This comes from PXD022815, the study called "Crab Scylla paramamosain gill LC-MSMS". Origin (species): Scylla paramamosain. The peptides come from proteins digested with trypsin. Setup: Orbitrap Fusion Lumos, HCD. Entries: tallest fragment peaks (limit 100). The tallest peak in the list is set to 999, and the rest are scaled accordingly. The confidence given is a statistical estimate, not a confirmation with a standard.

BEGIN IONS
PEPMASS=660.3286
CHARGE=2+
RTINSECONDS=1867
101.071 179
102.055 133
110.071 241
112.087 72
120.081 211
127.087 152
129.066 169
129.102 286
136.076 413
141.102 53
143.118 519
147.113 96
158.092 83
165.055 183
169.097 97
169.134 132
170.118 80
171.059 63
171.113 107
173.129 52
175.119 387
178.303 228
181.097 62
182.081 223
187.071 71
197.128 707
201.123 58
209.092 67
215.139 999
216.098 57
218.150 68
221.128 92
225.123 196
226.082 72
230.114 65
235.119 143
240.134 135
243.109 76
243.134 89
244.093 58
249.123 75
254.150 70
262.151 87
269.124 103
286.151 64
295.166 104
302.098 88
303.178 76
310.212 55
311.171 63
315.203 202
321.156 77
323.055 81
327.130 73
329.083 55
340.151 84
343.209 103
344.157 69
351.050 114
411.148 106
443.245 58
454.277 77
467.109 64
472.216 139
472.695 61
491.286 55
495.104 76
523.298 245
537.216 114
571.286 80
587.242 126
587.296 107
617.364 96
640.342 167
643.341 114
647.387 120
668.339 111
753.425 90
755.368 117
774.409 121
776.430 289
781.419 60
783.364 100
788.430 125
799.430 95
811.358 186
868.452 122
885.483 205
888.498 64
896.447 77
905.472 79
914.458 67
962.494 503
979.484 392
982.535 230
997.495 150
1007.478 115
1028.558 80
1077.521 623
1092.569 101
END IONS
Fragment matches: 215.139 -> a2, 1077.521 -> y9, 962.494 -> y8, 136.076 -> Y immonium, 776.430 -> y6, 182.081 -> y1, 225.123 -> b2-H2O, 811.358 -> b7-H2O, 472.216 -> int(GEER), 102.055 -> a1, 647.387 -> y5, 1007.478 -> b9-H2O, 587.296 -> y10-NH3^2+, 295.166 -> y2, 243.134 -> b2, 302.098 -> int(DGE), 340.151 -> b3-H2O, 905.472 -> y7, 112.087 -> R-NH3 immonium, 491.286 -> y4, 310.212 -> int(PVL)
Candidate: EIDGEERPVLY (99%)
PTMs: none
Monoisotopic mass: 1318.6405 Da
Precursor error: +1.6 ppm
Intensity explained: 32%
Backbone bonds with an ion: 8 of 10
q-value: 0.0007